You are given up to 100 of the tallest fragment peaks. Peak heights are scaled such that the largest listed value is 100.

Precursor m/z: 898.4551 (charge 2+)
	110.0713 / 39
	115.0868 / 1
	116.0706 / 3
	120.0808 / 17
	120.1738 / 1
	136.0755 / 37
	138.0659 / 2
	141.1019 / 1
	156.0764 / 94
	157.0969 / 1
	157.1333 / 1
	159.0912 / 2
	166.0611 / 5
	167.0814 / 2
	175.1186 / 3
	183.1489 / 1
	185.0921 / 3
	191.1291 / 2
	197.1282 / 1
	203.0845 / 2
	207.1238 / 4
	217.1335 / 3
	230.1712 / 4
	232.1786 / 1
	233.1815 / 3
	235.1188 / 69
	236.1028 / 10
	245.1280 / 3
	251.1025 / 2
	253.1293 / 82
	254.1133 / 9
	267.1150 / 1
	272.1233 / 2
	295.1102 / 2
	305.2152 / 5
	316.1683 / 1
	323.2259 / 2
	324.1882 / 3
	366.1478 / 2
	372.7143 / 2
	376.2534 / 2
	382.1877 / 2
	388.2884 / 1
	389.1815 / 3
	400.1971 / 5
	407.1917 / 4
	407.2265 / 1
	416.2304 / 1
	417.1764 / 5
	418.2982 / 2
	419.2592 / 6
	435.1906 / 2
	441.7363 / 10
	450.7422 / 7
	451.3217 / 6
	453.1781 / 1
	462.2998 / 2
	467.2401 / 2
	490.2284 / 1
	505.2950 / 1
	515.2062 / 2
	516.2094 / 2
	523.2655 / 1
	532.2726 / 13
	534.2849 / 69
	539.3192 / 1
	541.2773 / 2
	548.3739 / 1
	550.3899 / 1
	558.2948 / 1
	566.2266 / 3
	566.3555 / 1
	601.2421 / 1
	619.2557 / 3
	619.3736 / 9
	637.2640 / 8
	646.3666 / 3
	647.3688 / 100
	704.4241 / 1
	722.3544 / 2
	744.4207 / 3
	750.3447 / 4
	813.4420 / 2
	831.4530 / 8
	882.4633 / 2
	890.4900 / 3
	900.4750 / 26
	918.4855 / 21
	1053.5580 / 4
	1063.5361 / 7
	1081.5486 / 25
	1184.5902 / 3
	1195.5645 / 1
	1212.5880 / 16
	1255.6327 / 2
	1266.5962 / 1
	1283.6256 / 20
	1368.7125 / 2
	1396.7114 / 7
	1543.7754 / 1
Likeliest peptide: [+304.2071]-NDIPSSYMALFPH
Confidence: almost certain
Mods: a TMTpro tag on the N-terminus
Calculated monoisotopic mass: 1794.8935 Da
Intensity explained: 84%
Bonds covered: 12 of 12
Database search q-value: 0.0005
Source protein: Exportin-2 (CSE1L, P55060)
Protein positions: 676-688
Organism: Homo sapiens
Specificity: one end was not made by the enzyme
Assigned peaks: imm(H) at 110.0713; imm(F) at 120.0808; imm(Y) at 136.0755; y1-H2O at 138.0659; y1 at 156.0764; int PS-CO at 157.0969; int PS-H2O at 167.0814; int PS at 185.0921; int MA at 203.0845; int FP-CO at 217.1335; y2-H2O at 235.1188; int FP at 245.1280; int SY at 251.1025; y2 at 253.1293; int PSS-H2O at 254.1133; int YM-CO at 267.1150; int PSS at 272.1233; int YM at 295.1102; whole tag at 305.2152; int MAL at 316.1683; int YMA at 366.1478; y3-H2O at 382.1877; y3 at 400.1971; b1 at 419.2592; int PSSY at 435.1906; int SYMA at 453.1781; b2 at 534.2849; int PSSYM at 566.2266; a3 at 619.3736; int PSSYMA at 637.2640; b3 at 647.3688; b4 at 744.4207; b5-H2O at 813.4420; b5 at 831.4530; a6 at 890.4900; b6-H2O at 900.4750; b6 at 918.4855; a7 at 1053.5580; b7-H2O at 1063.5361; b7 at 1081.5486; a8 at 1184.5902; b8-NH3 at 1195.5645; b8 at 1212.5880; a9 at 1255.6327; b9-NH3 at 1266.5962; b9 at 1283.6256; a10 at 1368.7125; b10 at 1396.7114; b11 at 1543.7754

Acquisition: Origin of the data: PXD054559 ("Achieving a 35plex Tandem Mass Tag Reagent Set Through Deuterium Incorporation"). Biological source: Homo sapiens. Sample details: material: cells. Digestion of the proteins employed trypsin. Spectra were acquired by HCD fragmentation.